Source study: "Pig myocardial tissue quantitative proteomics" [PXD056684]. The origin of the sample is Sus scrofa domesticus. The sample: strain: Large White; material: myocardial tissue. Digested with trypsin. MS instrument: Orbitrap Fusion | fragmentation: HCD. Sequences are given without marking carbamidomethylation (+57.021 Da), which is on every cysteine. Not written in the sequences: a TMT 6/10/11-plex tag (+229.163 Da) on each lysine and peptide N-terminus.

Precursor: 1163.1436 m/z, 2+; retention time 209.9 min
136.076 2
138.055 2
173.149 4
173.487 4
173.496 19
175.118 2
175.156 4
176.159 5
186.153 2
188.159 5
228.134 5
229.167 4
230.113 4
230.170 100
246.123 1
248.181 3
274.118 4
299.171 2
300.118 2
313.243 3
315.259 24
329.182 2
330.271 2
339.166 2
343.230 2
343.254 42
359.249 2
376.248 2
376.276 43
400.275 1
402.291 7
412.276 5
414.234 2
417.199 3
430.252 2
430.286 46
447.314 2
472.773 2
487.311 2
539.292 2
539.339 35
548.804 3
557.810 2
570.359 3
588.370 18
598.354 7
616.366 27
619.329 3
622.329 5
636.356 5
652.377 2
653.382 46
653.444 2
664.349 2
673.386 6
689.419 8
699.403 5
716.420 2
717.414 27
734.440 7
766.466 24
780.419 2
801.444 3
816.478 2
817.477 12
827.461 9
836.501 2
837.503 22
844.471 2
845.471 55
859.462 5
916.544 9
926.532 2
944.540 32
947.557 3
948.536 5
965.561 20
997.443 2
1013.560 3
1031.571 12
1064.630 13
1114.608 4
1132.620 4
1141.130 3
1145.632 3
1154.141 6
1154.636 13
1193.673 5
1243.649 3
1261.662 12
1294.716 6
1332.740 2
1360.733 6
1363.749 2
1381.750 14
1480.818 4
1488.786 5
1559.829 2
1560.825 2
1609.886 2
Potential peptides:
#1 LSWTQVSTEVQALNYK (confidence 0.99)
Modifications: only the fixed ones | Formula: C100[13C]8H171N23[15N]2O31 | Precursor neutral mass: 2324.273 Da | Residues the ladder does not order: none
Peak labels: 136.08 immonium Y, 228.13 internal QV, 230.11 internal TQ, 230.17 tag ion, 246.12 internal SW-CO, 274.12 internal SW, 299.17 internal VQA, 315.26 a1, 329.18 internal TQV, 343.25 b1, 359.25 y1-NH3, 376.28 y1, 402.29 a2, 412.28 b2-H2O, 417.20 internal VSTE, 430.29 b2, 539.34 y2, 588.37 a3, 598.35 b3-H2O, 616.37 b3, 636.36 y3-NH3, 653.38 y3, 689.42 a4, 699.40 b4-H2O, 717.41 b4, 766.47 y4, 817.48 a5, 827.46 b5-H2O, 837.50 y5, 845.47 b5, 916.54 a6, 926.53 b6-H2O, 944.54 b6, 948.54 y6-NH3, 965.56 y6, 1013.56 b7-H2O, 1031.57 b7, 1064.63 y7, 1114.61 b8-H2O, 1132.62 b8, 1154.14 prec-H2O++, 1154.64 prec-NH3++, 1193.67 y8, 1243.65 b9-H2O, 1261.66 b9, 1294.72 y9, 1332.74 a10, 1360.73 b10, 1363.75 y10-H2O, 1381.75 y10, 1480.82 y11, 1488.79 b11, 1559.83 b12, 1560.83 b12 isotope